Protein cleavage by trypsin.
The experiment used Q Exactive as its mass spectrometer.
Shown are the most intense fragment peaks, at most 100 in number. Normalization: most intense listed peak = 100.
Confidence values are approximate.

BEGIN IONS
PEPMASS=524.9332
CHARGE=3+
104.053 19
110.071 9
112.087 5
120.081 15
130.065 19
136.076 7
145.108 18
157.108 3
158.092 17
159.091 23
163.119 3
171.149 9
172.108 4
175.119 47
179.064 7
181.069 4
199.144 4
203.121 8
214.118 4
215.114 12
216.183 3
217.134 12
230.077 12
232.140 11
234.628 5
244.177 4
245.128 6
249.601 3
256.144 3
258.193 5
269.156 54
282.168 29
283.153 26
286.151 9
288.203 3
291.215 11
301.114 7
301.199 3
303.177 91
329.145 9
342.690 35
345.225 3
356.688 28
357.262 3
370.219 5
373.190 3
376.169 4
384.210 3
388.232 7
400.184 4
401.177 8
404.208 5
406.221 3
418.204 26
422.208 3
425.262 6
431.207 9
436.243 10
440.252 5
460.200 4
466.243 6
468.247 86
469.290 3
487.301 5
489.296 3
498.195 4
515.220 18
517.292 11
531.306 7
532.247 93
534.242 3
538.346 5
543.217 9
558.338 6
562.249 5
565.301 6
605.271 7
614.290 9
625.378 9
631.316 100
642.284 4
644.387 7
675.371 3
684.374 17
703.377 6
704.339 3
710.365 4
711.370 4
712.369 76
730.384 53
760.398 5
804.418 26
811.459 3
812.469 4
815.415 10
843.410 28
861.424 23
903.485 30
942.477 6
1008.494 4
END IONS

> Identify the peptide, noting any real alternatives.
  (+144.10)-HWPFMVVNDAGR (99%)

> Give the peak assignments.
175.119 (y1 +R), 232.140 (y2 +G), 303.177 (y3 +A), 418.204 (y4 +D), 532.247 (y5 +N), 631.316 (y6 +V), 730.384 (y7 +V), 861.424 (y8 +M), 1008.494 (y9 +F), 282.168 (b1 +(+144.10)-H), 468.247 (b2 +W), 234.628 (b2²⁺), 565.301 (b3 +P), 283.153 (b3²⁺), 712.369 (b4 +F), 356.688 (b4²⁺), 843.410 (b5 +M), 422.208 (b5²⁺), 942.477 (b6 +V), 157.108 (y1-H2O), 158.092 (y1-NH3), 215.114 (y2-NH3), 286.151 (y3-NH3), 401.177 (y4-NH3), 515.220 (y5-NH3), 614.290 (y6-NH3), 440.252 (a2), 684.374 (a4), 815.415 (a5), 171.149 (VV-CO internal), 199.144 (VV internal), 214.118 (VN internal), 217.134 (PF-CO internal), 230.077 (ND internal), 245.128 (PF internal), 301.114 (NDA internal), 329.145 (VND internal), 376.169 (PFM internal), 400.184 (VNDA internal), 431.207 (WPF internal), 562.249 (WPFM internal), 104.053 (immonium M), 110.071 (immonium H), 112.087 (immonium R-NH3), 120.081 (immonium F), 159.091 (immonium W), 145.108 (intact tag)

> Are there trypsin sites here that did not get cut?
There are none.

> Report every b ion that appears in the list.
b1, b2, b3, b4, b5 and b6.

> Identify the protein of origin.
Heat shock cognate 71 kDa protein (Hspa8, P63017), residues 89 to 100.

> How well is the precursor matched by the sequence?
Calculation gives m/z 524.9336, hence an error of -0.7 ppm.